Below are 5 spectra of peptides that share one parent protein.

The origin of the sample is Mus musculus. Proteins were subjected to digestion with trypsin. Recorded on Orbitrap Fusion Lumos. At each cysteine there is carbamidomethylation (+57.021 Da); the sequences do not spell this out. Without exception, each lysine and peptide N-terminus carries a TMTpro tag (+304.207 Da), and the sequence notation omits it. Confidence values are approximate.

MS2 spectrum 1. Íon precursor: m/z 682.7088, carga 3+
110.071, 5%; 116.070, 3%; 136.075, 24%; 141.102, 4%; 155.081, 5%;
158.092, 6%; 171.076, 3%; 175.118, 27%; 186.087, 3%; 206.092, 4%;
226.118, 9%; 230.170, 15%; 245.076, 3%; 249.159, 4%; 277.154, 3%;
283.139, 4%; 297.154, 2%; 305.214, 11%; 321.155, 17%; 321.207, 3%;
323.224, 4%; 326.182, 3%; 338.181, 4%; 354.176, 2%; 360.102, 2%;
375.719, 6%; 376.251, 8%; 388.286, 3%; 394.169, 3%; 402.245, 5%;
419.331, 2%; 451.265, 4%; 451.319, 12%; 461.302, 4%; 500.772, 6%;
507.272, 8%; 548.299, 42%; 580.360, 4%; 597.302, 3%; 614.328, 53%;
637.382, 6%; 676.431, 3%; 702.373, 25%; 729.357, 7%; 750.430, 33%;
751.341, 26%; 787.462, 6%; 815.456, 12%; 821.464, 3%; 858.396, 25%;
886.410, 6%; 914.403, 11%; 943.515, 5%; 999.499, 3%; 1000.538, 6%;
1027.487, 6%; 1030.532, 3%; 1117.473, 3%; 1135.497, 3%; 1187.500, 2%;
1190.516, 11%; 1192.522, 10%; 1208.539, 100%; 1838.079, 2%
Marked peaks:
451.319: y1 +K
580.360: y2 +E
637.382: y3 +G
750.430: y4 +P[+15.9949]
375.719: y4++
821.464: y5 +A
376.251: b1 +A
548.299: b3 +GD
702.373: b5 +PG
815.456: b6 +L
943.515: b7 +Q
1000.538: b8 +G
787.462: a6
226.118: int GPA
283.139: int QGP
297.154: int PAGA
354.176: int QGPA
305.214: intact tag
Top candidate: AGDPGLQGPAGAP[+15.9949]GEK
Probability correct: 90%

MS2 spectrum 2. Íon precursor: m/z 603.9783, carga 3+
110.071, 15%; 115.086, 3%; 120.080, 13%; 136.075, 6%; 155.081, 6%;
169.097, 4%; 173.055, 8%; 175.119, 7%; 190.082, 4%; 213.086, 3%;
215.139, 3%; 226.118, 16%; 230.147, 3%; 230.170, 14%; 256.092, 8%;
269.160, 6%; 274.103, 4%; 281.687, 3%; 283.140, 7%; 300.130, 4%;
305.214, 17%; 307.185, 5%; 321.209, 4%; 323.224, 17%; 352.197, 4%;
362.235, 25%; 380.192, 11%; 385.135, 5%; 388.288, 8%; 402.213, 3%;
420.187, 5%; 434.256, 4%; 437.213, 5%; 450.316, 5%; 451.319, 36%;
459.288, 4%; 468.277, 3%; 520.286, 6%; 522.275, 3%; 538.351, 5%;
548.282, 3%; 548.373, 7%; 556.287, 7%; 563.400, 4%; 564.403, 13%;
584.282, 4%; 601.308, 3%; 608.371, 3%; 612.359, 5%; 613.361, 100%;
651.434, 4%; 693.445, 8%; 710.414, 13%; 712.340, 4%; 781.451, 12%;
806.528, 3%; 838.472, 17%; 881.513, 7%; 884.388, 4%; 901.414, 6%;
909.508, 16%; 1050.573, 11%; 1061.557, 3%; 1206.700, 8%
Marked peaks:
190.082: y2 +GN
901.414: y9
362.235: b1 +G
459.288: b2 +P
613.361: b4 +PG
710.414: b5 +P
781.451: b6 +A
838.472: b7 +G
909.508: b8 +A
173.055: y2-NH3
300.130: y3-H2O
884.388: y9-NH3
881.513: a8
226.118: int GPA
283.140: int GPQ
380.192: int PGPQ
437.213: int PGPQG
584.282: int PGPQGF
120.080: immonium F
305.214: intact tag
Top candidate: GPPGPAGAPGPQGFQGN
Probability correct: 99%

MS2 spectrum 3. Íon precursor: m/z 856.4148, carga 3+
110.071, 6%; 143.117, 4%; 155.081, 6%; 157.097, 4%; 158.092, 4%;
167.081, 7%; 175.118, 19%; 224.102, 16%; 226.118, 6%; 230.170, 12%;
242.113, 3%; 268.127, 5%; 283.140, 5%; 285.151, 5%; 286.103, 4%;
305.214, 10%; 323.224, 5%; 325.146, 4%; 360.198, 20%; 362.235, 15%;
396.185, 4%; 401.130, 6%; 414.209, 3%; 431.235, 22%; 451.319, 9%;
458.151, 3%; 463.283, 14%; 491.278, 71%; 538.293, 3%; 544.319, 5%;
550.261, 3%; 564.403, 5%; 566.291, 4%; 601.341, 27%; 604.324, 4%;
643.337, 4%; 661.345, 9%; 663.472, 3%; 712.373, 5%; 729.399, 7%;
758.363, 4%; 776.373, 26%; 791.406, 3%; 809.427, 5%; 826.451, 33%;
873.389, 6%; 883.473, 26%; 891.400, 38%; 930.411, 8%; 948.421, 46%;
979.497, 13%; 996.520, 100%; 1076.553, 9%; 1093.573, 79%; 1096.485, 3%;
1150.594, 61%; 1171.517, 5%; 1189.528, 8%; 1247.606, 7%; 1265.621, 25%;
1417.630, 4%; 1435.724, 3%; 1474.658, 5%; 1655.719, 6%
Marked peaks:
175.118: y1 +R
360.198: y3 +GQ
431.235: y4 +A
544.319: y5 +L
601.341: y6 +G
729.399: y7 +Q
826.451: y8 +P
883.473: y9 +G
996.520: y10 +P[+15.9949]
1093.573: y11 +P
1150.594: y12 +G
1265.621: y13 +D
1435.724: y15 +GL
362.235: b1 +G
491.278: b2 +E
604.324: b3 +P[+15.9949]
661.345: b4 +G
776.373: b5 +D
891.400: b6 +D
948.421: b7 +G
1189.528: b10 +PSG
1417.630: b12 +LD
1474.658: b13 +G
158.092: y1-NH3
414.209: y4-NH3
712.373: y7-NH3
809.427: y8-NH3
979.497: y10-NH3
1076.553: y11-NH3
1247.606: y13-H2O
643.337: b4-H2O
758.363: b5-H2O
873.389: b6-H2O
930.411: b7-H2O
1171.517: b10-H2O
463.283: a2
155.081: int GP
224.102: int GPS-H2O
226.118: int PQ
242.113: int GPS
268.127: int GPP[+15.9949]
283.140: int GPQ
286.103: int P[+15.9949]GD
396.185: int P[+15.9949]GPQ
401.130: int P[+15.9949]GDD
458.151: int P[+15.9949]GDDG
550.261: int PP[+15.9949]GPQG
566.291: int P[+15.9949]GPQGL
305.214: intact tag
Top candidate: GEP[+15.9949]GDDGPSGLDGPP[+15.9949]GPQGLAGQR
Probability correct: 90%

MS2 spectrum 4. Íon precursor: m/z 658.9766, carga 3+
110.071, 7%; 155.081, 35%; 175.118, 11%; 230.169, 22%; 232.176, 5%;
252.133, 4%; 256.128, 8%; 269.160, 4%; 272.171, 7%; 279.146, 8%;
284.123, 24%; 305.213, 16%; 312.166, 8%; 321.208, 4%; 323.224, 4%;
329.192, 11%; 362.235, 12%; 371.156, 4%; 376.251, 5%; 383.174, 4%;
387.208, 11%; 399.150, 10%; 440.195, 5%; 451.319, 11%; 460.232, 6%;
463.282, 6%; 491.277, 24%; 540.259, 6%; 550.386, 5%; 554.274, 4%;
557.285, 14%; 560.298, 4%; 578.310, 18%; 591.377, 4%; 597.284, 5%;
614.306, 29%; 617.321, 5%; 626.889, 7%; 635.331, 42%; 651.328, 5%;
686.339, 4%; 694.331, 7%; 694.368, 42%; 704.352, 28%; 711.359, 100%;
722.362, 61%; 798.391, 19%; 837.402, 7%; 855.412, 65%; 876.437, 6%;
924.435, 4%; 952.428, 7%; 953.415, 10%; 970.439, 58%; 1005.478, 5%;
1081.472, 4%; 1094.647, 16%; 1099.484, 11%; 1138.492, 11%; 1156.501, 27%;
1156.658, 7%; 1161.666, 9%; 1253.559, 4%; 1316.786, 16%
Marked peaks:
175.118: y1 +R
272.171: y2 +P
329.192: y3 +G
460.232: y4 +M
557.285: y5 +P
279.146: y5++
614.306: y6 +G
711.359: y7 +P
798.391: y8 +S
855.412: y9 +G
970.439: y10 +N[+0.9840]
1099.484: y11 +E
1156.501: y12 +G
1253.559: y13 +P
362.235: b1 +G
491.277: b2 +E
578.310: b3 +S
635.331: b4 +G
722.362: b5 +S
876.437: b7 +PG
1005.478: b8 +E
312.166: y3-NH3
540.259: y5-NH3
597.284: y6-NH3
694.331: y7-NH3
837.402: y9-H2O
952.428: y10-H2O
953.415: y10-NH3
1081.472: y11-H2O
1138.492: y12-H2O
560.298: b3-H2O
617.321: b4-H2O
704.352: b5-H2O
463.282: a2
694.368: a5
155.081: int PG
252.133: int PGP
284.123: int PGE
371.156: int SPGE
383.174: int PGPM
399.150: int PGEN[+0.9840]
440.195: int PGPMG
305.213: intact tag
Top candidate: GESGSPGEN[+0.9840]GSPGPMGPR
Probability correct: 99%

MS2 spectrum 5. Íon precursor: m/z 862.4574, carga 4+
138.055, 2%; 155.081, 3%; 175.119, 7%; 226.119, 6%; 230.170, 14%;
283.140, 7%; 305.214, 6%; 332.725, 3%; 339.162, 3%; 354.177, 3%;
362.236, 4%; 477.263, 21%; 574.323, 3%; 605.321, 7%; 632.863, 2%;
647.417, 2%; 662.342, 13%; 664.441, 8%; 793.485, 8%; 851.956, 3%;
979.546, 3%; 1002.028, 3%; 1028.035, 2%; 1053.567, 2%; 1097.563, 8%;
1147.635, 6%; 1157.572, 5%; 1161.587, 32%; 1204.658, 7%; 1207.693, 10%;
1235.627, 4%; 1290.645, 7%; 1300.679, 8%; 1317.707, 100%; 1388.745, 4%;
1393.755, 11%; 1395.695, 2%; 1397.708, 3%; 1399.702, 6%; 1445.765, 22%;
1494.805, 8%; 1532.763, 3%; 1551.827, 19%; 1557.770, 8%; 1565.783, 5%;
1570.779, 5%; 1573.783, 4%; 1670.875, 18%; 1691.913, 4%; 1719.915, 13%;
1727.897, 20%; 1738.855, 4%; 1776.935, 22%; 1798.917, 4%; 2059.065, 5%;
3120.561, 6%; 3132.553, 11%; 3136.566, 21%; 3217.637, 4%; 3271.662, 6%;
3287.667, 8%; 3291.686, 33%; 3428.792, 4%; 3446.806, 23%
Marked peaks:
175.119: y1 +R
664.441: y3 +GK
332.725: y3++
793.485: y4 +E
979.546: y6 +GE
1147.635: y8 +PA
574.323: y8++
1204.658: y9 +G
1317.707: y10 +P[+15.9949]
1388.745: y11 +A
1445.765: y12 +G
1670.875: y14 +PQ
1727.897: y15 +G
362.236: b1 +G
477.263: b2 +D
605.321: b3 +Q
662.342: b4 +G
1207.693: b6 +P[+15.9949]K
632.863: b7++ +G
1393.755: b8 +E
1494.805: b9 +T
1551.827: b10 +G
1719.915: b12 +PA
1776.935: b13 +G
2059.065: b16 +PQG
647.417: y3-NH3
1300.679: y10-NH3
1691.913: a12
3446.806: precursor
155.081: int GP
226.119: int PQ
283.140: int GPQ
354.177: int AGPQ
305.214: intact tag
Top candidate: GDQGP[+15.9949]KGETGPAGPQGAP[+15.9949]GPAGEEGKR
Probability correct: 90%

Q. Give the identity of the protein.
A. Collagen alpha-1(II) chain (Col2a1, P28481).

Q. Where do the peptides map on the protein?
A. GPPGPAGAPGPQGFQGN (210-226), GESGSPGENGSPGPMGPR (309-326), GDQGPKGETGPAGPQGAPGPAGEEGKR (465-491), AGDPGLQGPAGAPGEK (941-956), GEPGDDGPSGLDGPPGPQGLAGQR (957-980).

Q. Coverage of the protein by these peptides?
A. Coverage: 102 of 1487 residues, 7%.